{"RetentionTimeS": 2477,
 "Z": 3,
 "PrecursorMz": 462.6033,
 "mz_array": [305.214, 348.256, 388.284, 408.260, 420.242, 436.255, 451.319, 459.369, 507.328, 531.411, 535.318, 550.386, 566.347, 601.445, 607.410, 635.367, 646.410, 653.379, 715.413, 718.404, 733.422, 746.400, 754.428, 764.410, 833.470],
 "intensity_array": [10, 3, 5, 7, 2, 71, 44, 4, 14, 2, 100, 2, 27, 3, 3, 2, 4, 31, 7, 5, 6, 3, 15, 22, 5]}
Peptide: (tmtpro)-MVPTSDK(tmtpro) (confidence 99%)
Chemical formula: C48[13C]14H106N10[15N]4O18S | Precursor mass error: -0.0 ppm | Bond coverage: 6 of 6 | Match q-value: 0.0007 | Protein match: Elongation factor 2 (EEF2, P13639) | Measured neutral mass: 1384.788 Da
Annotation: 305.214 is whole tag, 408.260 is a(1), 436.255 is b(1), 451.319 is y(1), 507.328 is a(2), 535.318 is b(2), 566.347 is y(2), 635.367 is y(3)-H2O, 653.379 is y(3), 715.413 is b(4)-H2O, 733.422 is b(4), 754.428 is y(4), 833.470 is y(5)-H2O

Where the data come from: The sample material stems from Homo sapiens. Sample conditions: run type: fraction series; extract: whole proteome (no phospho-enrichment); tmt channels: vehicle (DMSO) or ALK inhibitor (AL1), monoculture or coculture with fibroblasts, 4 replicates each; fraction: 17. Digestion: trypsin. Instrument used: Q Exactive.